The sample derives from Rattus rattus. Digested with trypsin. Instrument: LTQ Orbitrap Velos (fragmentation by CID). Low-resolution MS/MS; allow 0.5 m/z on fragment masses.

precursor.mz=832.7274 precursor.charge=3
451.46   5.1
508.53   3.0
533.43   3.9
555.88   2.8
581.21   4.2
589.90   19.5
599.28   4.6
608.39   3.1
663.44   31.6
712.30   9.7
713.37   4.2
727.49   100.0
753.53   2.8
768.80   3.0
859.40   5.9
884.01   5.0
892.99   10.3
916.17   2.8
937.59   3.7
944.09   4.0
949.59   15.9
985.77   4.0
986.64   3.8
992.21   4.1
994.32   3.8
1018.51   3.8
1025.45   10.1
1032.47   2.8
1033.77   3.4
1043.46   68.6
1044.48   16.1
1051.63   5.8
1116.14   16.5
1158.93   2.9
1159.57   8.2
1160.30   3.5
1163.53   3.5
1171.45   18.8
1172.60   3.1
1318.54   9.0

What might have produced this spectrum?
[iTRAQ8plex]-FRC[Carbamidomethyl]PEALFQPSFLGM[Oxidation]ESC[Carbamidomethyl] (high, 99%)

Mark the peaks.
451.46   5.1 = none
508.53   3.0 = none
533.43   3.9 = b6 2+
555.88   2.8 = none
581.21   4.2 = y5-H2O
589.90   19.5 = b7 2+
599.28   4.6 = y5
608.39   3.1 = b2
663.44   31.6 = b8 2+
712.30   9.7 = y6
713.37   4.2 = y6 13C
727.49   100.0 = b9 2+
753.53   2.8 = none
768.80   3.0 = none
859.40   5.9 = y7
884.01   5.0 = b12-H2O 2+
892.99   10.3 = b12 2+
916.17   2.8 = none
937.59   3.7 = none
944.09   4.0 = none
949.59   15.9 = b13 2+
985.77   4.0 = none
986.64   3.8 = none
992.21   4.1 = none
994.32   3.8 = none
1018.51   3.8 = none
1025.45   10.1 = y9-H2O
1032.47   2.8 = none
1033.77   3.4 = none
1043.46   68.6 = y9
1044.48   16.1 = y9 13C
1051.63   5.8 = b15 2+
1116.14   16.5 = b16 2+
1158.93   2.9 = none
1159.57   8.2 = b17 2+
1160.30   3.5 = none
1163.53   3.5 = none
1171.45   18.8 = y10
1172.60   3.1 = y10 13C
1318.54   9.0 = y11

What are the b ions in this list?
b2, b6, b7, b8, b9, b12, b13, b15, b16 and b17.

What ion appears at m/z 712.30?
At m/z 712.30: y6, corresponding to the last 6 residues (LGMESC), charge 1+.

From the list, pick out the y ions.
y5, y6, y7, y9, y10 and y11.